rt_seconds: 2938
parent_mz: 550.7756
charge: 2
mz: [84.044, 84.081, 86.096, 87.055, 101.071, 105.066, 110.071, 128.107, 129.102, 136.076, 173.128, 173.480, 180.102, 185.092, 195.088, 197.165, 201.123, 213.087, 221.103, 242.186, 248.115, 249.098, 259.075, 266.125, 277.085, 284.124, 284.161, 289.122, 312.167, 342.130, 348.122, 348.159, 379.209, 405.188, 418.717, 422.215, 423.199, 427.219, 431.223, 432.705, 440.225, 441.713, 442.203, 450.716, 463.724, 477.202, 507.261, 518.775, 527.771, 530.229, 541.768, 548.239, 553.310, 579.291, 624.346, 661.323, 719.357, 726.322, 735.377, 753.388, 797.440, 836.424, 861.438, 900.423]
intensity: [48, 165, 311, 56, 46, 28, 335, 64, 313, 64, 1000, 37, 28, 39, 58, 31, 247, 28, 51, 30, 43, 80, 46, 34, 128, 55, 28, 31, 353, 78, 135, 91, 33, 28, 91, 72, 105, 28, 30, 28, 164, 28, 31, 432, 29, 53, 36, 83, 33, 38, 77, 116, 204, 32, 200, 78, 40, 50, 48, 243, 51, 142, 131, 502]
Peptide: SIM(ox)EAIQHGV 99%
Bond coverage: 8 of 9 | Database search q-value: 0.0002 | Protein match: UDP-glucuronosyltransferase 3A2 (UGT3A2, Q3SY77) | Residues: 374-383 | Species: Homo sapiens
Peaks accounted for: 84.044 is immonium E-18; 86.096 is immonium L/I; 101.071 is immonium Q; 110.071 is immonium H; 173.128 is a2; 195.088 is internal HG; 201.123 is b2; 259.075 is internal M(ox)E-18; 266.125 is internal QH; 277.085 is internal M(ox)E; 284.161 is b3-64; 312.167 is y3; 348.122 is internal M(ox)EA; 348.159 is b3; 379.209 is internal IQH; 418.717 is y8-64^2; 422.215 is y4-18; 423.199 is y4-17; 440.225 is y4; 441.713 is y8-18^2; 442.203 is y8-17^2; 450.716 is y8^2; 463.724 is b8^2; 477.202 is b4; 507.261 is y9^2; 518.775 is precursor-64^2; 530.229 is b5-18; 541.768 is precursor-18^2; 548.239 is b5; 553.310 is y5; 624.346 is y6; 661.323 is b6; 735.377 is y7-18; 753.388 is y7; 836.424 is y8-64; 900.423 is y8

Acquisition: Sample origin: Homo sapiens. Sample details: run type: fraction series; strain: SK-N-MC expressing HLA-A*02:01; material: cells; health: Ewing sarcoma; treatment: interferon gamma; dose: 100 IU/mL; time: 24 h; extract: HLA class I peptides (bb7.2 immunoprecipitation); fraction: 4. Protease treatment was omitted before the peptides were measured. The instrument was Orbitrap Fusion, and the fragmentation method was HCD.